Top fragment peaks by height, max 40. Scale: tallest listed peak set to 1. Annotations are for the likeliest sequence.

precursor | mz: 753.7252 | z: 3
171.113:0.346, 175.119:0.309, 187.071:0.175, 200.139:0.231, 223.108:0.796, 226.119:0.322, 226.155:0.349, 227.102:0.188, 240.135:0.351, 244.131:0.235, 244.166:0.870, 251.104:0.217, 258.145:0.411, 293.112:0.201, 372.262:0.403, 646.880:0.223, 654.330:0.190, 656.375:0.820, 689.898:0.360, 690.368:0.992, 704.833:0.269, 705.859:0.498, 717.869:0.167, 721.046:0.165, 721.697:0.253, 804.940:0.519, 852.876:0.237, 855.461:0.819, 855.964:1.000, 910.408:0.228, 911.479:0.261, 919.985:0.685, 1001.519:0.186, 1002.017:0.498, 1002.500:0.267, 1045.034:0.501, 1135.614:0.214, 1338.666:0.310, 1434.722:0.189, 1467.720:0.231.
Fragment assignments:
y2	244.166
y3	372.262
y13++	689.898
y15++	804.940
y16++	855.461
y17++	919.985
y18++	1001.519
y19++	1045.034
b2	171.113
b3	258.145
y2-H2O	226.155
y17-NH3++	911.479
b3-H2O	240.135
y16++ iso1	855.964
Best candidate: GLSYETTESPRPVGQVADKPK
Conf.: very likely
Chemical formula: C98H159N27O34; Theoretical neutral mass: 2258.1543 Da; Share of listed intensity explained: 46%; Cleavages seen: 8 of 20; From protein: Reticulon-1 (Rtn1, Q8K0T0); Taxon: Mus musculus; Precursor neutral mass: 2258.154 Da; Residues the ladder does not order: G1-L2, T7-E8, S9-D18, P20-K21

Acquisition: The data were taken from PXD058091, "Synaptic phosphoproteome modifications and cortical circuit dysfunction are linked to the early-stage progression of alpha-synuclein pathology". The biological source of the sample is Mus musculus. Experimental condition: strain: C57; material: sensorimotor cortex homogenate; treatment: monomeric alpha-synuclein (control); time: 3 months post-injection; extract: phosphopeptide enrichment (PolyMAC). enzyme=trypsin. Spectra from Orbitrap Fusion Lumos, fragmentation method HCD.